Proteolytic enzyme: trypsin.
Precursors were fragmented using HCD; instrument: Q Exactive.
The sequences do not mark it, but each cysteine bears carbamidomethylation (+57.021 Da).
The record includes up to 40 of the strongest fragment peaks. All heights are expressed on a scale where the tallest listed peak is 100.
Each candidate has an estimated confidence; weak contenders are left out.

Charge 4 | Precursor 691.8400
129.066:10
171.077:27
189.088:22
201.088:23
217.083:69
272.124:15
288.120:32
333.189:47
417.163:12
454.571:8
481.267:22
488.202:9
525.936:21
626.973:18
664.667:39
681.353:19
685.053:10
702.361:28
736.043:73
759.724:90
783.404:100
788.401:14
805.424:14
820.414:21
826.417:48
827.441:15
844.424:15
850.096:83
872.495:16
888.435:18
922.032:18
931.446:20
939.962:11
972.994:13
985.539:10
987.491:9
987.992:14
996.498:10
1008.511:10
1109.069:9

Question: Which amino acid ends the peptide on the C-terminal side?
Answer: The residue is arginine (R).

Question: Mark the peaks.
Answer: y3 +GTR at 333.19, y7 at 805.42, y8 2+ +R at 481.27, y11 2+ +ERD at 681.35, y11 3+ at 454.57, y13 2+ +VD at 788.40, y13 3+ at 525.94, y16 2+ +TSD at 939.96, y16 3+ at 626.97, y17 2+ +I at 996.50, y17 3+ at 664.67, y18 3+ +L at 702.36, y19 3+ +T at 736.04, y20 3+ +A at 759.72, y21 3+ +A at 783.40, y22 3+ +E at 826.42, y23 3+ +A at 850.10, y24 3+ +D at 888.44, b2 +TD at 217.08, b3 +A at 288.12, b4 +E at 417.16, b5 +A at 488.20, y16-NH3 2+ at 931.45, y17-NH3 2+ at 987.99, a2 at 189.09, internal AE at 201.09, internal AEA at 272.12

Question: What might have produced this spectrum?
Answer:
* TDAEAATLITSDVDERDRPFLDGTR | 99%

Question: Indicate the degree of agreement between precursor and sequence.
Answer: Calculation gives m/z 691.8401, hence an error of -0.1 ppm.